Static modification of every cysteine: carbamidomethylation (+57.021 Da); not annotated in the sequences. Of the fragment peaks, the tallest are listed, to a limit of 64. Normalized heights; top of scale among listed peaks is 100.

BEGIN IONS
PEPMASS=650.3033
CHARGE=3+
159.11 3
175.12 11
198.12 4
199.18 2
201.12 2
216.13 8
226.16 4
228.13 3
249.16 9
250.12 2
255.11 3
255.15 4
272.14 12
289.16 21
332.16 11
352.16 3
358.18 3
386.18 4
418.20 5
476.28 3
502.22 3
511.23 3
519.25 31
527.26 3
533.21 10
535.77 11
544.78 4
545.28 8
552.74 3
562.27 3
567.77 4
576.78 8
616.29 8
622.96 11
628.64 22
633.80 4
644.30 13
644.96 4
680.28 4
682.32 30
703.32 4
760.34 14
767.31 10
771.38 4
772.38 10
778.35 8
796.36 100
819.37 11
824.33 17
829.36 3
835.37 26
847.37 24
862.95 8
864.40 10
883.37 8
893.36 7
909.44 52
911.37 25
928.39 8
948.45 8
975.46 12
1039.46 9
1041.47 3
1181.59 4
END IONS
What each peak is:
- y1, 175.12
- b2, 272.14
- b3, 386.18
- b4, 533.21
- b5, 680.28
- b6, 767.31
- b7, 824.33
- b8, 911.37
- b9, 1039.46
- b10^2, 576.78
- b11^2, 633.80
- y4-18, 502.22
- b2-17, 255.11
- b5-64, 616.29
- b6-64, 703.32
- b7-64, 760.34
- b8-64, 847.37
- b8-18, 893.36
- b9-64, 975.46
- b9-18^2, 511.23
- b10-18^2, 567.77
- a3, 358.18
- a8, 883.37
- parent-18^3, 644.30
Sequences that fit:
#1 RDNM[+15.9949]FSGSKINYTEDR, 90%
Calculated mass: 1947.8745 Da | Precursor mass error: +7.0 ppm | Matched intensity: 32% | Cleavages seen: 11 of 15 | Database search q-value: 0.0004 | Neutral mass: 1947.888 Da

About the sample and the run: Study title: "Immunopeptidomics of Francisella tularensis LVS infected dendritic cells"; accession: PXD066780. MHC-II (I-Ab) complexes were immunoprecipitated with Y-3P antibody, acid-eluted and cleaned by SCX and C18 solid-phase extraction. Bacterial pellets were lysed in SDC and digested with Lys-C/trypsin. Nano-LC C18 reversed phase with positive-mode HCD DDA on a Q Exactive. There was no protease digestion in this experiment. The data come from Q Exactive.